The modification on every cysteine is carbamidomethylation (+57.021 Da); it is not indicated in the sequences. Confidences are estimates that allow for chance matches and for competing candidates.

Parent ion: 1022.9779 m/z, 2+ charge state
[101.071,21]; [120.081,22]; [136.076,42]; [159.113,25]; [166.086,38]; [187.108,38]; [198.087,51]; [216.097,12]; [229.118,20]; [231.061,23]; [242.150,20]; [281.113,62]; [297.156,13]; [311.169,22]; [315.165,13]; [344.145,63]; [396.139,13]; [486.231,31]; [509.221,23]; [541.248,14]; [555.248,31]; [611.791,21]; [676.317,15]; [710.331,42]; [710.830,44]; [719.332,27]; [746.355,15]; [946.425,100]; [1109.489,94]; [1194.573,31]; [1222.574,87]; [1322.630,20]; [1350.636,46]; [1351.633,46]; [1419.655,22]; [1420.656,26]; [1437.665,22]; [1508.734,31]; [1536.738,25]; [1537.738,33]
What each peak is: {"Imm-Q": 101.07, "Imm-F": 120.08, "Imm-Y": 136.08, "SV-CO internal": 159.11, "y1+": 166.09, "SV internal": 187.11, "QS-H2O internal": 198.09, "QS internal": 216.10, "LD internal": 229.12, "DD internal": 231.06, "LQ internal": 242.15, "y2+": 281.11, "QSV-H2O internal": 297.16, "QSV internal": 315.17, "LDD internal": 344.15, "y3+": 396.14, "b4+": 486.23, "y4+": 509.22, "b9++": 555.25, "b10++": 611.79, "b12-H2O++": 710.33, "b12-H2O++ isotope": 710.83, "b12++": 719.33, "b8+": 946.43, "b9+": 1109.49, "a10+": 1194.57, "b10+": 1222.57, "a11+": 1322.63, "b11+": 1350.64, "b11+ isotope": 1351.63, "b12-H2O+": 1419.66, "b12-H2O+ isotope": 1420.66, "b12+": 1437.67, "a13+": 1508.73, "b13+": 1536.74, "b13+ isotope": 1537.74}
Match: AEERPTFDYLQSVLDDF
Estimated confidence: 99%
Molecular formula: C92H133N21O32 | Monoisotopic mass: 2043.9426 Da | Precursor mass error: -0.6 ppm | Taxon: Mus musculus | Precursor neutral mass: 2043.941 Da

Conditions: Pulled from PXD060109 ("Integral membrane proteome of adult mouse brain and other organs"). The biological material was derived from Mus musculus. Sample details: genotype: wild type; material: spleen; extract: integral membrane fraction (carbonate-extracted); time: adult. The proteins underwent trypsin digestion.